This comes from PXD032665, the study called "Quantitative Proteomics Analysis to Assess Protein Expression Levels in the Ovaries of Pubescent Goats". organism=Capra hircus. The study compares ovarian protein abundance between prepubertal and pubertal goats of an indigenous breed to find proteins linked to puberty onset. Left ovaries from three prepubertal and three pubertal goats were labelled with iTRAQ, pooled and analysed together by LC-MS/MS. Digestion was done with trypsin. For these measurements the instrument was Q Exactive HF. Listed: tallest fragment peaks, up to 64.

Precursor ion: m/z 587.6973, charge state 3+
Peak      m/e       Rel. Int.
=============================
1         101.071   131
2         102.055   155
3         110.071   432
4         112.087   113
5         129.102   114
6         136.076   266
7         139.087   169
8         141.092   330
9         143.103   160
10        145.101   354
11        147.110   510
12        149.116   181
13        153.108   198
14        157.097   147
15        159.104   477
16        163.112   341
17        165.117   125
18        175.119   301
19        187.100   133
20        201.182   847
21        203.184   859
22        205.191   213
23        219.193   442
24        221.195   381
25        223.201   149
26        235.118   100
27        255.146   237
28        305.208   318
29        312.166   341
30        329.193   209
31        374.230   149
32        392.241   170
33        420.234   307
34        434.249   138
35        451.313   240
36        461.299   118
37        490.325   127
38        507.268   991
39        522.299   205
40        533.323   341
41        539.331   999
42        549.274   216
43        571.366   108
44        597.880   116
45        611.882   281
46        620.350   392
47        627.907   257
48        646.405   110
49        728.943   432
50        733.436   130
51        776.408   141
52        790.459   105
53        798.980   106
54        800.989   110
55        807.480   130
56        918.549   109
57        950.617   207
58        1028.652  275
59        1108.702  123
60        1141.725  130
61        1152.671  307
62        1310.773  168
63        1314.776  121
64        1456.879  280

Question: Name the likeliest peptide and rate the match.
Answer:
1) [iTRAQ8plex]-SDLLGK[iTRAQ8plex]PLGPR: 99%

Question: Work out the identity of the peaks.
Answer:
112.087: immonium R-17
175.119: y1
255.146: y2-17
305.208: intact tag
312.166: y3-17
329.193: y3
392.241: b1
507.268: b2
522.299: y5-17
539.331: y5
571.366: y8^2+
611.882: b6^2+
620.350: b3
627.907: y9^2+
733.436: b4
790.459: b5
1028.652: y7
1141.725: y8

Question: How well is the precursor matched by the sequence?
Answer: By calculation the m/z is 587.6996, which means an error of -3.9 ppm.